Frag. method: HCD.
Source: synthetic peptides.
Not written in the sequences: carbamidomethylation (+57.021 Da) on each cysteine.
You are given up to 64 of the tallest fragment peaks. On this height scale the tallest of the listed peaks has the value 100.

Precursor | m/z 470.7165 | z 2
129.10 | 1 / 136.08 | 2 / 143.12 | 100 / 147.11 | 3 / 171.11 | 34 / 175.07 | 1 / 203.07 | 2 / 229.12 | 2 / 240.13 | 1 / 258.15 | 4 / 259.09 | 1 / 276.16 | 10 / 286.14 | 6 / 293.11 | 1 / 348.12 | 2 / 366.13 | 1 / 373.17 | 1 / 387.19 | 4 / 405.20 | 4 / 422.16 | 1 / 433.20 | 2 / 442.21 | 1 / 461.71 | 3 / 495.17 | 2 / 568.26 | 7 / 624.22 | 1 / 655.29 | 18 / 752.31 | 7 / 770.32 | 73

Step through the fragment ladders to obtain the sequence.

Taking the precursor at m/z 470.7165 with its charge of 2+, we get a neutral mass of 939.418 Da.

For the y series, read from the C-terminus and start from water plus a proton (19.018):
y1 147.11: +128.09 = K
y2 276.16: +129.05 = E
y3 405.20: +129.04 = E
y4 568.26: +163.06 = Y
y5 655.29: +87.03 = S
y6 770.32: +115.03 = D
From the last y ion up to MH+: 170.11 = a gap that fits A + V, or G + L/I (order open)

b-ion series, N-terminus onward, starting at 1.007 (a proton):
b2 171.11: +170.10 = a gap that fits A + V, or G + L/I (order open)
b3 286.14: +115.03 = D
b4 373.17: +87.03 = S

Partial sequence: [170.10 Da]DSYEEK.

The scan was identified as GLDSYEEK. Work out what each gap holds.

170.10 = GL (calculated 170.106)
Calculated mass 939.419 Da; observed 939.418 Da.

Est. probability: 0.99
Explained peaks:
147.11: y1
276.16: y2
405.20: y3
568.26: y4
655.29: y5
770.32: y6
442.21: y7 2+
171.11: b2
286.14: b3
373.17: b4
129.10: y1-H2O
387.19: y3-H2O
752.31: y6-H2O
433.20: y7-H2O 2+
143.12: a2
258.15: a3
461.71: prec-H2O 2+
175.07: DS-CO internal
203.07: DS internal
229.12: LD internal
259.09: EE internal
293.11: YE internal
348.12: DSY-H2O internal
366.13: DSY internal
422.16: YEE internal
495.17: DSYE internal
136.08: Imm-Y